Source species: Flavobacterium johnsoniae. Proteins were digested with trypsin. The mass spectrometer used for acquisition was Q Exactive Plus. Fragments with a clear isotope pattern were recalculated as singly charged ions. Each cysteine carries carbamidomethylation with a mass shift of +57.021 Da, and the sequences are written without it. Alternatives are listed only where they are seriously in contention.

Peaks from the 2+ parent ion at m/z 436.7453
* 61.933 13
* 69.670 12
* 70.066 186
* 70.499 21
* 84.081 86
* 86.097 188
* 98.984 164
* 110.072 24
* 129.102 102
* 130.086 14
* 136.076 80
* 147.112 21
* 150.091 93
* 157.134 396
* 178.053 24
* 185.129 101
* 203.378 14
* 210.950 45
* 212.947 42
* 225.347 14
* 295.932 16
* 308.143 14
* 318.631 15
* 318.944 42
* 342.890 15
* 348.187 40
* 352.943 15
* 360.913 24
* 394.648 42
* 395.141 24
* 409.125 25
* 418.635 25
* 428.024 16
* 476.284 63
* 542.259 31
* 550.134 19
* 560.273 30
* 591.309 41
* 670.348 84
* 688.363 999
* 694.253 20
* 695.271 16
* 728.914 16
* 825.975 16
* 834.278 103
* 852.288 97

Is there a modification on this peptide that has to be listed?
No modifications to list.

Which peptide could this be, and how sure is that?
ALPDKNSK
Reliability: firm

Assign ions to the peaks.
70.066,imm(P)
84.081,imm(K-17)
86.097,imm(L/I)
129.102,y1-18
130.086,y1-17
147.112,y1
157.134,a2
185.129,b2
348.187,y3
476.284,y4
542.259,internal PDKNS
591.309,y5
670.348,y6-18
688.363,y6

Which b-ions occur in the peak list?
b2.

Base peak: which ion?
The ion y6 accounts for m/z 688.363: the last 6 residues (PDKNSK), charge 1+.

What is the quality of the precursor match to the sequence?
m/z (calc) = 436.7454; error = -0.3 ppm.

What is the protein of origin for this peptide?
SH3 domain-containing protein (SAMN05444388_102241, A0A1M5ITB2), residues 120 to 127; number of other genes with the same peptide: 1.